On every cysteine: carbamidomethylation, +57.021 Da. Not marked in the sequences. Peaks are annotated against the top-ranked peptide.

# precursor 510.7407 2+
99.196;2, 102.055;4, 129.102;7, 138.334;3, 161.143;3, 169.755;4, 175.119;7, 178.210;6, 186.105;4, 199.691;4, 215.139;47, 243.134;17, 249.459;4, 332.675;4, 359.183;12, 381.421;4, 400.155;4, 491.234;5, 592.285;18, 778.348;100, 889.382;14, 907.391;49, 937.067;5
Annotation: 175.119 -> y1 +R; 491.234 -> y3 +NW[+15.9949]; 592.285 -> y4 +T; 778.348 -> y6 +GE; 907.391 -> y7 +E; 243.134 -> b2 +IE; 359.183 -> y2-H2O; 889.382 -> y7-H2O; 215.139 -> a2; 102.055 -> imm. E
Best match: IEGETNW[+15.9949]R
Estimated confidence: fair
Observed mass: 1019.467 Da

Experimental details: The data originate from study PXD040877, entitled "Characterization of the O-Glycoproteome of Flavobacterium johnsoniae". Origin (species): Flavobacterium johnsoniae UW101. Experimental condition: strain: UW101; extract: SDS-PAGE gel bands, trypsin digest. Enzymatic digestion was performed using trypsin. Data acquired on Orbitrap Fusion Lumos.